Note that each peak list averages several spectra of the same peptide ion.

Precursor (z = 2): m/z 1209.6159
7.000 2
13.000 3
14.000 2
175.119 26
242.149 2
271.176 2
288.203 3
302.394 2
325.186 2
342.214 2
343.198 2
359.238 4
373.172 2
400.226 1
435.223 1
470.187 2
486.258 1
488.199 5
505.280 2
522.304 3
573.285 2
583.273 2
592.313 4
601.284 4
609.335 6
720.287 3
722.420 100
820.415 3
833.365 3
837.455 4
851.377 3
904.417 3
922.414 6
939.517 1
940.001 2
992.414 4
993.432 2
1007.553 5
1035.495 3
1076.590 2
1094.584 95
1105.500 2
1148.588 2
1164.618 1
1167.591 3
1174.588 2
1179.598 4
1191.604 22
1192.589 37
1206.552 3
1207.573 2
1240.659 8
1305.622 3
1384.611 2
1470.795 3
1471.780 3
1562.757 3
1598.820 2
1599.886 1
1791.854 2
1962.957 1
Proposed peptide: LQTLGLTQ(deam)GTVVTISAEGEDEQK (prob. 0.90)
Modified residues: deamidation on Q8; Explained intensity: 6%; Order taken from the database: L1-Q2, G5-Q8, G9-V11, S15-K23
Peak identities:
7.000 2 unknown
13.000 3 unknown
14.000 2 unknown
175.119 26 unknown
242.149 2 b2
271.176 2 unknown
288.203 3 unknown
302.394 2 unknown
325.186 2 b3-H2O
342.214 2 unknown
343.198 2 b3
359.238 4 unknown
373.172 2 unknown
400.226 1 unknown
435.223 1 unknown
470.187 2 unknown
486.258 1 unknown
488.199 5 unknown
505.280 2 unknown
522.304 3 unknown
573.285 2 unknown
583.273 2 unknown
592.313 4 unknown
601.284 4 unknown
609.335 6 unknown
720.287 3 unknown
722.420 100 unknown
820.415 3 unknown
833.365 3 unknown
837.455 4 unknown
851.377 3 unknown
904.417 3 unknown
922.414 6 unknown
939.517 1 unknown
940.001 2 unknown
992.414 4 y9
993.432 2 y9 13C
1007.553 5 unknown
1035.495 3 unknown
1076.590 2 unknown
1094.584 95 unknown
1105.500 2 y10
1148.588 2 unknown
1164.618 1 unknown
1167.591 3 unknown
1174.588 2 unknown
1179.598 4 unknown
1191.604 22 unknown
1192.589 37 unknown
1206.552 3 y11
1207.573 2 y11 13C
1240.659 8 unknown
1305.622 3 y12
1384.611 2 unknown
1470.795 3 unknown
1471.780 3 unknown
1562.757 3 y15
1598.820 2 unknown
1599.886 1 unknown
1791.854 2 unknown
1962.957 1 y19

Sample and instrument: Taxonomy: Escherichia coli. The data were collected using HCD fragmentation.